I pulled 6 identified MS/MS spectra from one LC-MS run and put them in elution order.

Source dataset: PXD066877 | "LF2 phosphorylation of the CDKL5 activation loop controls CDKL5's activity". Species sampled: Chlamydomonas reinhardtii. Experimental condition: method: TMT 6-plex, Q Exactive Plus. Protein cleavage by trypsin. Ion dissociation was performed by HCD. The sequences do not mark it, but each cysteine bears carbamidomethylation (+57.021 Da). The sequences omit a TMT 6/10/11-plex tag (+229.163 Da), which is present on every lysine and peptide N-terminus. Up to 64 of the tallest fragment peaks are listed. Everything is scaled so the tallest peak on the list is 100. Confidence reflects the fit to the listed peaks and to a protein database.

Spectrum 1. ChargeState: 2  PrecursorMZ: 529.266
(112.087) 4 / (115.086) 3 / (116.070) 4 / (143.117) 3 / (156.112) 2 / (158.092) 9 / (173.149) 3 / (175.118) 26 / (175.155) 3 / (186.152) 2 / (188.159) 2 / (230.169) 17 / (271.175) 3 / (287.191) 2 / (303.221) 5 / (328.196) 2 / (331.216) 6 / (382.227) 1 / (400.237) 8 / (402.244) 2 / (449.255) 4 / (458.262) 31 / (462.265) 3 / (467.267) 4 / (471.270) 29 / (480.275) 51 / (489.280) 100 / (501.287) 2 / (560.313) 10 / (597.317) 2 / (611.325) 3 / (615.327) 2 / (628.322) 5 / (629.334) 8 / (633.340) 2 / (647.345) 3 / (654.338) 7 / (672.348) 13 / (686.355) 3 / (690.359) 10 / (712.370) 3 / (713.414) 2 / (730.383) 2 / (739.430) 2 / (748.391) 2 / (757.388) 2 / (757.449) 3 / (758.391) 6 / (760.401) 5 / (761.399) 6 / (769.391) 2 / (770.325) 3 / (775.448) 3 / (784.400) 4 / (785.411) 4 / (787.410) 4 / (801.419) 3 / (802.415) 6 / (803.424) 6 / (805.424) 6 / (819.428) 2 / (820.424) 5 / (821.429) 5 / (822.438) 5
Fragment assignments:
ion	m/z
imm. R-NH3	112.087
y1-NH3	158.092
y1	175.118
intact tag	230.169
y2-NH3	271.175
a1	303.221
y3-NH3	328.196
b1	331.216
b2-H3PO4	400.237
y4	402.244
prec-H3PO4(2+)	480.275
b3-H3PO4	501.287
y6	560.313
b5-H3PO4	615.327
y7-H3PO4	629.334
b6-H3PO4	672.348
b6	770.325
Peptide call: TS[+79.9663]TGGGIR
How sure: highly likely, 95%
Intensity explained: 35% | Precursor neutral mass: 1056.517 Da

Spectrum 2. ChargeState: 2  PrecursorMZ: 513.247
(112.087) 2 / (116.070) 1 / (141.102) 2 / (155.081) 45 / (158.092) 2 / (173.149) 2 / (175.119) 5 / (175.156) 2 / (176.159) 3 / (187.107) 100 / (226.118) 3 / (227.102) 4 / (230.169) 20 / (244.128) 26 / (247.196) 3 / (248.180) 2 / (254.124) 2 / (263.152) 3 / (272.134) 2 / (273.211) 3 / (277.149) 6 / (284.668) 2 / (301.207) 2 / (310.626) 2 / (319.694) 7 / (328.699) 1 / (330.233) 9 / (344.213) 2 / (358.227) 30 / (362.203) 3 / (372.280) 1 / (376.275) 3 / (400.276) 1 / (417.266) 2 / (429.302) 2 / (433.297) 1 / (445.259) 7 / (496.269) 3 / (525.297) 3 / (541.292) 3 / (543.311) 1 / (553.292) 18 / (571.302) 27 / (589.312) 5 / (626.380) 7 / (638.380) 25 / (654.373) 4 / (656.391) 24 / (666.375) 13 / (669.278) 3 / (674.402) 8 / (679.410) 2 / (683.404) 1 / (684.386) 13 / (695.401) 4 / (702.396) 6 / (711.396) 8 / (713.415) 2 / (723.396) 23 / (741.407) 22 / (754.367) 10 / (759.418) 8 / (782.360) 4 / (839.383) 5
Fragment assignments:
ion	m/z
int GP	155.081
y2	187.107
y3-H2O	226.118
intact tag	230.169
y3	244.128
a1	330.233
b1	358.227
a2	417.266
b2	445.259
b4-H3PO4	571.302
b4	669.278
b5-H3PO4	684.386
b6-H3PO4	741.407
a5	754.367
b5	782.360
b6	839.383
Peptide call: QSS[+79.9663]GLGPA
How sure: almost certain, 98%
Intensity explained: 58% | Precursor neutral mass: 1024.479 Da

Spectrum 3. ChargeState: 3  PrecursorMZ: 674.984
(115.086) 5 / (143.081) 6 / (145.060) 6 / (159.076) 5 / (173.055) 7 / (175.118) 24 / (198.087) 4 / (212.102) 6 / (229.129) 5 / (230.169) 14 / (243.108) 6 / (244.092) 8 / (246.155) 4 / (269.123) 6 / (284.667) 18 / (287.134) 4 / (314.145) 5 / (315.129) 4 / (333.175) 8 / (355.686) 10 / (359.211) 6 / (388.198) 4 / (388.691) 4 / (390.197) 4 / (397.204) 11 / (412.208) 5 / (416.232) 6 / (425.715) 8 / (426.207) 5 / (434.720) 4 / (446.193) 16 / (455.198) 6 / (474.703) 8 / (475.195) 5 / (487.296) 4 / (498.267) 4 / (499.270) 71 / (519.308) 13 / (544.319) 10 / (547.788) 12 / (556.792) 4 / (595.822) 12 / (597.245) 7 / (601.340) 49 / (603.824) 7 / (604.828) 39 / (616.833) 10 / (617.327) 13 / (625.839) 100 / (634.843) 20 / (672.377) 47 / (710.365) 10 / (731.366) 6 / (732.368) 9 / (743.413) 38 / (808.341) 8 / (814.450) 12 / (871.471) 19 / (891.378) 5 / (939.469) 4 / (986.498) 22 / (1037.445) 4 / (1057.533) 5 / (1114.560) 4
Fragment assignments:
ion	m/z
int AA-CO	115.086
int AA	143.081
int DG-CO	145.060
int TG	159.076
int DG	173.055
y1	175.118
int PN	212.102
y2-NH3	229.129
intact tag	230.169
int AGGG	243.108
int GAD	244.092
y2	246.155
int ADGA	315.129
b1	359.211
b2	416.232
y5	487.296
b3-H3PO4	499.270
y6	544.319
b3	597.245
y7	601.340
y8	672.377
b5-H3PO4	710.365
y9	743.413
b5	808.341
y10	814.450
y11	871.471
b6-H2O	891.378
b8-H3PO4	939.469
y12	986.498
b8	1037.445
y13	1057.533
y14	1114.560
Peptide call: EGT[+79.9663]PNTGADGAAAGGGALAR
How sure: almost certain, 99%
Intensity explained: 53% | Precursor neutral mass: 2021.930 Da

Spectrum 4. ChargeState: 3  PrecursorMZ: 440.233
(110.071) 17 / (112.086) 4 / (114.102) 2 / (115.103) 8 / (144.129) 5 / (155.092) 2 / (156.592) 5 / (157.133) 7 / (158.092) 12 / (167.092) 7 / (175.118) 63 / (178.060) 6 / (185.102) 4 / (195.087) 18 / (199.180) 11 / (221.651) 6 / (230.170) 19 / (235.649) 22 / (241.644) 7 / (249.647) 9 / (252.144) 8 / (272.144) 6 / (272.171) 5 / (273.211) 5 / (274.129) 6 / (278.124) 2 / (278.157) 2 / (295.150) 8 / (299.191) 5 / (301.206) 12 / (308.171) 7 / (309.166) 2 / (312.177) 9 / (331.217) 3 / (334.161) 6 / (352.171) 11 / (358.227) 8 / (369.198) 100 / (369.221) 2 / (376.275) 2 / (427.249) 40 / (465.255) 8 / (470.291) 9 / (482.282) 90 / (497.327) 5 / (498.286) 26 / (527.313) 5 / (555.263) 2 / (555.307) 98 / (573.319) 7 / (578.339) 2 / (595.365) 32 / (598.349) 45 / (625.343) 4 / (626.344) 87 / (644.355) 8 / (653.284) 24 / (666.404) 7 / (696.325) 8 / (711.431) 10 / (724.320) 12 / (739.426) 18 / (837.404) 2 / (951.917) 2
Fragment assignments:
ion	m/z
imm. H	110.071
imm. R-NH3	112.086
y2(2+)	156.592
y1-NH3	158.092
int GH-CO	167.092
y1	175.118
y3(2+)	185.102
int GH	195.087
intact tag	230.170
y4(2+)	241.644
a1	273.211
y2-NH3	295.150
b1	301.206
int IGH	308.171
y2	312.177
y3-NH3	352.171
b2	358.227
y3	369.198
b3-H3PO4	427.249
y4-NH3	465.255
y4	482.282
b4-H3PO4	498.286
b5-H3PO4	555.307
y5-NH3	578.339
y5	595.365
b6-H3PO4	626.344
b5	653.284
y6	666.404
a6	696.325
b6	724.320
b7-H3PO4	739.426
b7	837.404
Peptide call: AGS[+79.9663]AGALIGHR
How sure: almost certain, 99%
Intensity explained: 77% | Precursor neutral mass: 1317.677 Da

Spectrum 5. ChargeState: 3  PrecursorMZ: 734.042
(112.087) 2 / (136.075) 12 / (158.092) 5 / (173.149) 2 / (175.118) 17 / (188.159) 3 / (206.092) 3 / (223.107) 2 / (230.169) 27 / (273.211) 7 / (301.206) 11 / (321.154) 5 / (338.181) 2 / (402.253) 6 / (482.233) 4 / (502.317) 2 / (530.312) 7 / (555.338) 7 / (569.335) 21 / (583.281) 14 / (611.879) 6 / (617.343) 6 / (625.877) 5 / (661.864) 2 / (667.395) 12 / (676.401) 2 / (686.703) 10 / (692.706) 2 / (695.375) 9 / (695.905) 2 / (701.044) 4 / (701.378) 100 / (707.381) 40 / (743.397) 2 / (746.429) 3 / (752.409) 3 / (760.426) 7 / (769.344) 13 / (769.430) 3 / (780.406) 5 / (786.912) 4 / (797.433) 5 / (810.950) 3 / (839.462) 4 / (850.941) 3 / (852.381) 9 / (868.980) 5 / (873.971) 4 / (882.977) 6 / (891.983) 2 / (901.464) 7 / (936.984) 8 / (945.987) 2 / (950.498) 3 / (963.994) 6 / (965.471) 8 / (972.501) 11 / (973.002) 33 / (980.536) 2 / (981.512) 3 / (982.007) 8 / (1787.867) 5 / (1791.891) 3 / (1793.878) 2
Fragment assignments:
ion	m/z
imm. R-NH3	112.087
imm. Y	136.075
y1-NH3	158.092
y1	175.118
intact tag	230.169
a1	273.211
b1	301.206
y2-NH3	321.154
y2	338.181
b2	402.253
y4	482.233
a3	502.317
b3	530.312
b6(2+)	569.335
y5	583.281
b4	617.343
b7(2+)	625.877
y10-H3PO4(2+)	661.864
b8-H3PO4(2+)	667.395
b9-H3PO4(2+)	695.905
prec-H3PO4(3+)	701.378
b8-H2O(2+)	707.381
y11-H3PO4(2+)	743.397
a5	752.409
b10-H3PO4(2+)	760.426
y7	769.344
b5	780.406
y12-H3PO4(2+)	786.912
b11-H3PO4(2+)	810.950
b12-H3PO4(2+)	839.462
b11-H2O(2+)	850.941
y8-H3PO4	852.381
b13-H3PO4(2+)	882.977
y14-H3PO4(2+)	901.464
y9-H3PO4	965.471
Peptide call: ATQSYKLT[+79.9663]GETGSYR
How sure: almost certain, 99%
Intensity explained: 71% | Precursor neutral mass: 2199.104 Da

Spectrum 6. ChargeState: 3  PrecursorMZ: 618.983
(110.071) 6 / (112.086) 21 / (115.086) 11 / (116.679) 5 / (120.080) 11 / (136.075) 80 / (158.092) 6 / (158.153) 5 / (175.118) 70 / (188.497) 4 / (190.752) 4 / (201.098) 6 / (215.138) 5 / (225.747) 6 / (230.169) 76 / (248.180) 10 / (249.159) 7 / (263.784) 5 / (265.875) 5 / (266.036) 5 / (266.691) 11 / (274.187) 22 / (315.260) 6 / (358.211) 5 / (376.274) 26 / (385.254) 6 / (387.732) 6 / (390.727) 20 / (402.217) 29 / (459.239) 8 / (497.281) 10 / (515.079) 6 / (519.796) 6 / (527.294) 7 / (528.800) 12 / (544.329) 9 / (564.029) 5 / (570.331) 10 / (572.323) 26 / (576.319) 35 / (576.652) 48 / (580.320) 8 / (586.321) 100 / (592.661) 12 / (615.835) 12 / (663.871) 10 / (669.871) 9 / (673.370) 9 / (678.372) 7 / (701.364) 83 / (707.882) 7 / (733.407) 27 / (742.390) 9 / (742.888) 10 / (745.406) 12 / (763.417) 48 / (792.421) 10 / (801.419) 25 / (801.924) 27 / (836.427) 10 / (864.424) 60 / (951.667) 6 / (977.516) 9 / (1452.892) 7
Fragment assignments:
ion	m/z
imm. R-NH3	112.086
imm. Y	136.075
y1-NH3	158.092
y1	175.118
intact tag	230.169
y2	274.187
y7-H3PO4(2+)	390.727
b2	402.217
b3	459.239
y5-H3PO4	527.294
y9-H3PO4(2+)	528.800
a4	544.329
b4	572.323
prec-H3PO4(3+)	586.321
b9(2+)	615.835
a5	673.370
y12-H3PO4(2+)	678.372
b5	701.364
b11(2+)	707.882
b12-H3PO4(2+)	742.390
b12-H3PO4(2+) isotope	742.888
a6	836.427
b6	864.424
b7	977.516
Peptide call: GDGLEYIPRPSS[+79.9663]VR
How sure: highly likely, 85%
Next best: GDGLEYIPRPS[+79.9663]SVR [less likely, 10%]
The site of the modification is ambiguous.
Intensity explained: 60% | Precursor neutral mass: 1853.927 Da